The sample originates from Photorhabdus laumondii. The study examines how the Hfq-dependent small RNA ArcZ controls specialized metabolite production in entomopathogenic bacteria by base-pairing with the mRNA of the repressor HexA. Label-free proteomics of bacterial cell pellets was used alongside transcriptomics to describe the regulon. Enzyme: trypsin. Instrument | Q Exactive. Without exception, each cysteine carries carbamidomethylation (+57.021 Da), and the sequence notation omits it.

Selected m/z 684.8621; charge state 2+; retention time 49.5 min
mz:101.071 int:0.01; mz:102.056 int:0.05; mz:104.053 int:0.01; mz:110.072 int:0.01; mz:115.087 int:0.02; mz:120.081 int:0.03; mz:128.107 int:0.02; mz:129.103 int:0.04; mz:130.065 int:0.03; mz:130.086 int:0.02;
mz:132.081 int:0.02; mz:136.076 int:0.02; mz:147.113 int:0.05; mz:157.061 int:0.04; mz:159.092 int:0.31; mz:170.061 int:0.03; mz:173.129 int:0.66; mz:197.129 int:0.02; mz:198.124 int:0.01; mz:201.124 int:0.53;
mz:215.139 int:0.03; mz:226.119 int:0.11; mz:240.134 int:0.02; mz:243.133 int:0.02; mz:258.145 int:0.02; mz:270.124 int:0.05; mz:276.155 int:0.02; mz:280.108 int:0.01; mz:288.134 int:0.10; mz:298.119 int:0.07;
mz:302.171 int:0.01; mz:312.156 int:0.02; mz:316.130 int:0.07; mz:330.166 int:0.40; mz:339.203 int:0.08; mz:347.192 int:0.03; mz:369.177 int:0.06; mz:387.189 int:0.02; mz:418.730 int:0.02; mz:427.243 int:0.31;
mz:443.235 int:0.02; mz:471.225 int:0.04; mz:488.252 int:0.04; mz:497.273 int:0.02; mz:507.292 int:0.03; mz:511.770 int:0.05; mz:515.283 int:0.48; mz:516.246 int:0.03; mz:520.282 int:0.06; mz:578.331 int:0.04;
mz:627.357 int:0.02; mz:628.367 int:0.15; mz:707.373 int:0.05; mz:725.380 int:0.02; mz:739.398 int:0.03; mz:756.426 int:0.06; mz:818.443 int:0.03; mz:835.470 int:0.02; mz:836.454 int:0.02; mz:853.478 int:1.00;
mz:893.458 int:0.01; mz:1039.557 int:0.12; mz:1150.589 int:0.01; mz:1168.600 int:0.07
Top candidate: SIEWPQLPAAEK
P(correct): 99%
Also possible: none close
Modified residues: none
Molecular formula: C63H97N15O19
Mass error: +0.8 ppm
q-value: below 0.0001
Protein match: Peptidase B (pepB, Q7N231)
Location: 87-98
Species: Photorhabdus laumondii
Residues whose order the peaks leave open: S1-I2, P8-A9
Peaks accounted for:
mz:101.071 int:0.01 "imm Q"; mz:102.056 int:0.05 "imm E"; mz:104.053 int:0.01 "none"; mz:110.072 int:0.01 "none"; mz:115.087 int:0.02 "none"; mz:120.081 int:0.03 "none"; mz:128.107 int:0.02 "none"; mz:129.103 int:0.04 "y1-H2O"; mz:130.065 int:0.03 "none"; mz:130.086 int:0.02 "y1-NH3";
mz:132.081 int:0.02 "none"; mz:136.076 int:0.02 "none"; mz:147.113 int:0.05 "y1"; mz:157.061 int:0.04 "none"; mz:159.092 int:0.31 "imm W"; mz:170.061 int:0.03 "none"; mz:173.129 int:0.66 "a2"; mz:197.129 int:0.02 "none"; mz:198.124 int:0.01 "internal PQ-CO"; mz:201.124 int:0.53 "b2";
mz:215.139 int:0.03 "internal IE-CO"; mz:226.119 int:0.11 "internal PQ"; mz:240.134 int:0.02 "internal PAA"; mz:243.133 int:0.02 "internal IE"; mz:258.145 int:0.02 "y2-H2O"; mz:270.124 int:0.05 "none"; mz:276.155 int:0.02 "y2"; mz:280.108 int:0.01 "none"; mz:288.134 int:0.10 "internal EW-CO"; mz:298.119 int:0.07 "internal EW-H2O";
mz:302.171 int:0.01 "a3"; mz:312.156 int:0.02 "b3-H2O"; mz:316.130 int:0.07 "internal EW"; mz:330.166 int:0.40 "b3"; mz:339.203 int:0.08 "internal PQL"; mz:347.192 int:0.03 "y3"; mz:369.177 int:0.06 "internal PAAE"; mz:387.189 int:0.02 "none"; mz:418.730 int:0.02 "y8-NH3++"; mz:427.243 int:0.31 "y8++";
mz:443.235 int:0.02 "none"; mz:471.225 int:0.04 "none"; mz:488.252 int:0.04 "a4"; mz:497.273 int:0.02 "y5-H2O"; mz:507.292 int:0.03 "internal PQLPA"; mz:511.770 int:0.05 "y9-NH3++"; mz:515.283 int:0.48 "y5"; mz:516.246 int:0.03 "b4"; mz:520.282 int:0.06 "y9++"; mz:578.331 int:0.04 "internal PQLPAA";
mz:627.357 int:0.02 "none"; mz:628.367 int:0.15 "y6"; mz:707.373 int:0.05 "none"; mz:725.380 int:0.02 "none"; mz:739.398 int:0.03 "y7-NH3"; mz:756.426 int:0.06 "y7"; mz:818.443 int:0.03 "none"; mz:835.470 int:0.02 "y8-H2O"; mz:836.454 int:0.02 "none"; mz:853.478 int:1.00 "y8";
mz:893.458 int:0.01 "none"; mz:1039.557 int:0.12 "y9"; mz:1150.589 int:0.01 "y10-H2O"; mz:1168.600 int:0.07 "y10"